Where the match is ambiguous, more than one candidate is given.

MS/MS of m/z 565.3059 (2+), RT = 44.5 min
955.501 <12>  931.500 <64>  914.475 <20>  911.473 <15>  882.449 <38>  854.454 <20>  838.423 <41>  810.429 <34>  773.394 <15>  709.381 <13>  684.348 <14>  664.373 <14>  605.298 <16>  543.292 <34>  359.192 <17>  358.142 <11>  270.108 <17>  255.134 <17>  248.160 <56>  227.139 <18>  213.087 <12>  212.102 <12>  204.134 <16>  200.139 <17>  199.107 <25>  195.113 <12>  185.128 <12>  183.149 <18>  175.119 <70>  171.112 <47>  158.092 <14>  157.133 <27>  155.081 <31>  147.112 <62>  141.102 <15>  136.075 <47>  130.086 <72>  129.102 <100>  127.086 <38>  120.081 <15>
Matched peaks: 147.112 (y1), 248.160 (y2), 605.298 (y5), 931.500 (y8), 199.107 (b2), 882.449 (b8), 129.102 (y1-H2O), 130.086 (y1-NH3), 359.192 (y3-H2O), 914.475 (y8-NH3), 171.112 (a2), 854.454 (a8), 358.142 (int PME)
Best hit: (+26.02)-TAGLRPMETK
Posterior probability: 0.35

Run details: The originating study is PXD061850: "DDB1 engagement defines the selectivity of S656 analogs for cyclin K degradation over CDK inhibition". Source species: Homo sapiens. The digest was prepared with trypsin. The measurements used Q Exactive HF as the mass spectrometer and HCD for fragmentation.